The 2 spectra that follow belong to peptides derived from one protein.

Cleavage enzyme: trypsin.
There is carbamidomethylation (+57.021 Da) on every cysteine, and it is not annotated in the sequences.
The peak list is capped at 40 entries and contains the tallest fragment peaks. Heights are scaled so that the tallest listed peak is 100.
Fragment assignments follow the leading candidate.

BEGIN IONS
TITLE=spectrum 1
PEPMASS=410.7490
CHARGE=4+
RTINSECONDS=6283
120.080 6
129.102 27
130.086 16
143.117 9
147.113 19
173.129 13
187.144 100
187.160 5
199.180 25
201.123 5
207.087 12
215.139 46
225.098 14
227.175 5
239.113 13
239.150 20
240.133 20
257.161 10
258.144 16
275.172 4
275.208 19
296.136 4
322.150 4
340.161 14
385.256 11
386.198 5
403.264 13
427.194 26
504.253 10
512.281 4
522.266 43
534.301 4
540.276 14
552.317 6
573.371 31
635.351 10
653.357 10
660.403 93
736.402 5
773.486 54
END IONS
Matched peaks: y1 +K = 147.113 | y2 +K = 275.208 | y3 +Q = 403.264 | y5 +GI = 573.371 | y6 +S = 660.403 | y7 +L = 773.486 | b3 +TTH = 340.161 | b4 +S = 427.194 | b5 +I = 540.276 | b6 +L = 653.357 | b10(2+) = 534.301 | y1-H2O = 129.102 | y1-NH3 = 130.086 | y3-H2O = 385.256 | b3-H2O = 322.150 | b5-H2O = 522.266 | b6-H2O = 635.351 | b7-H2O = 736.402 | a5 = 512.281 | int SI-CO = 173.129 | int LT-CO = 187.144 | int IL-CO = 199.180 | int SI = 201.123 | int HS-H2O = 207.087 | int LT = 215.139 | int HS = 225.098 | int IL = 227.175 | int TH = 239.113 | int LSG-H2O = 240.133 | int QK = 257.161 | int LSG = 258.144
Peptide matches:
1. TTHSILTLLSGIQKK: confident

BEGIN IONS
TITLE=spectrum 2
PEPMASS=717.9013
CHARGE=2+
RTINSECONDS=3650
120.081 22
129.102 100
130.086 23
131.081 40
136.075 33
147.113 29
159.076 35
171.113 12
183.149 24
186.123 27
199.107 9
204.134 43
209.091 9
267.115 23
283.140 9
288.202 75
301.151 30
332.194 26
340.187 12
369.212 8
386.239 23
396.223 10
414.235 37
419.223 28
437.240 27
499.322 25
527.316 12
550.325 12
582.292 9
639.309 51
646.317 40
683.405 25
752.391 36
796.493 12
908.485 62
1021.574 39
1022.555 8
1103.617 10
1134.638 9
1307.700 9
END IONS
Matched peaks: y1 +K = 147.113 | y2 +G = 204.134 | y4 +GA = 332.194 | y5 +S = 419.223 | y6 +Y = 582.292 | y7 +G = 639.309 | y8 +I = 752.391 | y10 +GV = 908.485 | y11 +L = 1021.574 | y12 +I = 1134.638 | b2 +KG = 186.123 | b3 +D = 301.151 | b4 +I = 414.235 | b5 +L = 527.316 | b7 +GV = 683.405 | b8 +I = 796.493 | b11 +GYS = 1103.617 | y1-H2O = 129.102 | y1-NH3 = 130.086 | b3-H2O = 283.140 | b4-H2O = 396.223 | a4 = 386.239 | a5 = 499.322 | int LG = 171.113 | immonium Y = 136.075
Peptide matches:
1. KGDILGVIGYSGAGK: confident

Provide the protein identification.
Methionine import ATP-binding protein MetN (metN, O26096, Helicobacter pylori).

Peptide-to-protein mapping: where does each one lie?
KGDILGVIGYSGAGK (28-42), TTHSILTLLSGIQKK (173-187).

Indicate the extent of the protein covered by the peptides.
Of the 327 residues in the protein, the peptides cover 30, or 9%.